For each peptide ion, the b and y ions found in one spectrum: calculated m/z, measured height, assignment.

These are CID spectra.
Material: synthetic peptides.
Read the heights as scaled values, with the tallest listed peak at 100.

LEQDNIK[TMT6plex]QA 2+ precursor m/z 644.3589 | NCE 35
(218.114,6) "y2"
(243.134,4) "b2"
(371.193,5) "b3"
(401.753,1) "y5(2+)"
(459.266,2) "y6(2+)"
(486.219,15) "b4"
(523.296,51) "y7(2+)"
(535.806,23) "b7(2+)"
(575.371,79) "y3"
(587.817,7) "y8(2+)"
(599.835,100) "b8(2+)"
(600.262,58) "b5"
(688.456,11) "y4"
(713.346,26) "b6"
(802.498,14) "y5"
(917.525,17) "y6"
(1045.584,4) "y7"
(1070.604,23) "b7"

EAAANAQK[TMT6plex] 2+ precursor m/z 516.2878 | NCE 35
(201.087,7) "b2"
(272.124,10) "b3"
(343.161,5) "b4"
(345.211,5) "y4(2+)"
(376.276,63) "y1"
(380.729,9) "y5(2+)"
(416.248,25) "y6(2+)"
(451.766,17) "y7(2+)"
(457.204,21) "b5"
(504.334,100) "y2"
(528.241,7) "b6"
(575.371,52) "y3"
(656.300,15) "b7"
(689.414,32) "y4"
(760.451,13) "y5"
(831.489,5) "y6"
(902.526,5) "y7"

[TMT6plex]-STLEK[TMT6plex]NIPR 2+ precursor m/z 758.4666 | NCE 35
(272.172,25) "y2"
(317.202,14) "b1"
(385.256,10) "y3"
(418.250,10) "b2"
(428.782,46) "y5(2+)"
(493.303,9) "y6(2+)"
(499.299,11) "y4"
(509.321,6) "b5(2+)"
(531.334,12) "b3"
(549.845,14) "y7(2+)"
(566.342,62) "b6(2+)"
(600.369,41) "y8(2+)"
(622.884,47) "b7(2+)"
(660.377,79) "b4"
(671.411,63) "b8(2+)"
(856.557,100) "y5"
(985.599,28) "y6"
(1017.634,17) "b5"
(1098.683,25) "y7"
(1131.677,36) "b6"
(1199.731,28) "y8"
(1244.761,46) "b7"
(1341.814,19) "b8"

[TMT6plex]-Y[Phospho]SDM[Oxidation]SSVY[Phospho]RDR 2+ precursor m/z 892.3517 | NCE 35
(290.146,3) "y2"
(446.247,2) "y3"
(473.200,11) "b1"
(560.232,4) "b2"
(656.255,1) "y10(2+)"
(675.259,100) "b3"
(689.277,7) "y4"
(747.782,4) "b9(2+)"
(788.345,6) "y5"
(805.296,5) "b10(2+)"
(822.294,76) "b4"
(875.377,26) "y6"
(909.326,2) "b5"
(962.409,5) "y7"
(1095.427,2) "b7"
(1109.445,54) "y8"
(1224.471,2) "y9"
(1311.504,6) "y10"
(1338.456,1) "b8"
(1494.557,6) "b9"
(1609.584,34) "b10"

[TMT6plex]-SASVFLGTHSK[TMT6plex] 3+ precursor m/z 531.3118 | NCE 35
(300.687,33) "y3(2+)"
(317.202,1) "b1"
(351.211,9) "y4(2+)"
(376.276,35) "y1"
(379.722,23) "y5(2+)"
(388.239,1) "b2"
(436.264,12) "y6(2+)"
(463.308,100) "y2"
(475.271,6) "b3"
(509.798,20) "y7(2+)"
(559.332,3) "y8(2+)"
(565.314,17) "b9(2+)"
(574.340,30) "b4"
(600.367,36) "y3"
(602.848,6) "y9(2+)"
(608.830,16) "b10(2+)"
(638.367,4) "y10(2+)"
(701.414,7) "y4"
(721.408,44) "b5"
(758.436,16) "y5"
(834.492,22) "b6"
(871.520,1) "y6"
(891.514,16) "b7"
(992.561,19) "b8"

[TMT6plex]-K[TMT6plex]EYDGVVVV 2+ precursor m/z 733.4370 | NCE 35
(497.784,31) "b4(2+)"
(526.295,5) "b5(2+)"
(575.829,37) "b6(2+)"
(625.363,100) "b7(2+)"
(674.897,61) "b8(2+)"
(716.471,1) "b2"
(994.561,2) "b4"
(1150.651,4) "b6"
(1249.719,2) "b7"

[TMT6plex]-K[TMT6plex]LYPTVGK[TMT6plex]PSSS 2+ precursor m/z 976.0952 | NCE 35
(587.428,24) "b1"
(700.512,21) "b2"
(734.425,5) "y5"
(788.016,100) "b8(2+)"
(791.446,20) "y6"
(836.542,5) "b9(2+)"
(863.576,37) "b3"
(880.058,8) "b10(2+)"
(890.514,6) "y7"
(923.574,15) "b11(2+)"
(960.628,2) "b4"
(991.562,2) "y8"
(1061.676,6) "b5"
(1088.615,38) "y9"
(1160.744,11) "b6"
(1217.766,5) "b7"
(1251.678,17) "y10"
(1364.762,13) "y11"
(1575.024,3) "b8"